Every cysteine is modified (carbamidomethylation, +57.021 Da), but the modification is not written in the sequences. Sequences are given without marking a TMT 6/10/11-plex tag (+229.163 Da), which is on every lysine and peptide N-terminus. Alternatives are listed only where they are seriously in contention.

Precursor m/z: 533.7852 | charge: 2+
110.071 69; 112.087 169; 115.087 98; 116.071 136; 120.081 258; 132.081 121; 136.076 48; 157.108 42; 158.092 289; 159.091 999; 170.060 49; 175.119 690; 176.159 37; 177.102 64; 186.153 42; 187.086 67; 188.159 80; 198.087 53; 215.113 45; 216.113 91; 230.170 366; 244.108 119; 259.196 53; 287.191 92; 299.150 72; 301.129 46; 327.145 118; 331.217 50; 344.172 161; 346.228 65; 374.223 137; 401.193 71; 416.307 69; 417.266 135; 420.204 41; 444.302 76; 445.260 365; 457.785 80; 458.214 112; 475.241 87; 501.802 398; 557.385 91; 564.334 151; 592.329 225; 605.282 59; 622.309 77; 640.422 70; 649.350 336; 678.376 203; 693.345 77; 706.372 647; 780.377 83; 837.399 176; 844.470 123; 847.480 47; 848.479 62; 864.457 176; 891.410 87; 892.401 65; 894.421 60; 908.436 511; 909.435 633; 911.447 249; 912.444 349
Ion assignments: 175.119 y1+, 475.241 y4+, 622.309 y5+, 693.345 y6+, 780.377 y7+, 287.191 b1+, 374.223 b2+, 445.260 b3+, 592.329 b4+, 649.350 b5+, 706.372 b6+, 157.108 y1-H2O+, 158.092 y1-NH3+, 344.172 y2-NH3+, 401.193 y3-NH3+, 458.214 y4-NH3+, 605.282 y5-NH3+, 259.196 a1+, 346.228 a2+, 417.266 a3+, 564.334 a4+, 678.376 a6+, 216.113 internal GW-CO, 244.108 internal GW, 301.129 internal GGW, 112.087 immonium R-NH3, 120.081 immonium F, 159.091 immonium W, 230.170 intact tag
Candidate: GSAFGGWR
Posterior probability: 0.99
Mods: only the fixed ones
Chemical formula: C46[13C]4H72N13[15N]O12
Backbone bonds with an ion: 7 of 7
Measured neutral mass: 1065.556 Da
Order not fixed by the main ion series: none

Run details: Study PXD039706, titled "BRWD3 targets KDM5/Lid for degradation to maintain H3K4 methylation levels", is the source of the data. The sample material stems from Drosophila melanogaster. Conditions of this sample: material: embryos; time: 18-24 h after egg laying; extract: anti-HA immunoprecipitation; mixed conditions: BRWD3-HA IP and Oregon-R control IP, 3 replicates each. Proteolytic enzyme: trypsin. Mass spectrometer Orbitrap Fusion, fragmentation HCD.